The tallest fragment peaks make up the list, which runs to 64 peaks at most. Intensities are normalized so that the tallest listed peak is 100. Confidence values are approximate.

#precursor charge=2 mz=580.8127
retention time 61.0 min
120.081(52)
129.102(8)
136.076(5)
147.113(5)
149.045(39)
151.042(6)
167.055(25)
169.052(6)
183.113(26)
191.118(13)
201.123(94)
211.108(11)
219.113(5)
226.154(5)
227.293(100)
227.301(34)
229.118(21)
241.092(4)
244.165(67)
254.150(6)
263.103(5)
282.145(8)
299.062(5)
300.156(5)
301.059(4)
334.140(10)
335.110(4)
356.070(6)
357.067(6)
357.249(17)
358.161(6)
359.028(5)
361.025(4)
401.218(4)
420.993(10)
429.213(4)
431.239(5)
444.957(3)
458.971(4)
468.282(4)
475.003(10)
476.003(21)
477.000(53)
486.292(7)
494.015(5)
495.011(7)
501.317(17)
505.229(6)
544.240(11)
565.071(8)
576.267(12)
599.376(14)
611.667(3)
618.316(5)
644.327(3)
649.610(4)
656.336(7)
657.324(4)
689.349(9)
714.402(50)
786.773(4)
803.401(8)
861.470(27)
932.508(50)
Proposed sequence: EVAFDLEIPK 0.99
Formula: C54H85N11O17
Mass error: -1.4 ppm
Explained intensity: 52%
Cleavages seen: 8 of 9
Protein match: Inter-alpha-trypsin inhibitor heavy chain H1 (ITIH1, P19827)
Species: Homo sapiens
Order not shown by the fragments: E1-V2
Explained peaks: immonium F = 120.081, y1-18 = 129.102, y1 = 147.113, internal AF-28 = 191.118, a2 = 201.123, b2-18 = 211.108, internal AF = 219.113, y2-18 = 226.154, b2 = 229.118, y2 = 244.165, internal FD = 263.103, b3-18 = 282.145, b3 = 300.156, internal AFD = 334.140, y3 = 357.249, internal DLE = 358.161, b4-18 = 429.213, y7^2 = 431.239, y4-18 = 468.282, y4 = 486.292, internal FDLE = 505.229, b5-18 = 544.240, y5 = 599.376, b6-18 = 657.324, y6 = 714.402, y7 = 861.470, y8 = 932.508

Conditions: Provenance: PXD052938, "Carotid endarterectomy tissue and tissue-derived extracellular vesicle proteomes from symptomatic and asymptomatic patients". In terms of species, the sample is from Homo sapiens. Tissue was pulverised and extracted in RIPA buffer. EVs were isolated by collagenase digestion, size exclusion chromatography and density gradient ultracentrifugation. Digestion used the PreOmics iST kit (Lys-C/trypsin). Label-free LC-MS/MS was run on an Orbitrap Exploris 480. The proteins were cleaved with trypsin. MS instrument: Orbitrap Exploris 480 | fragmentation: HCD.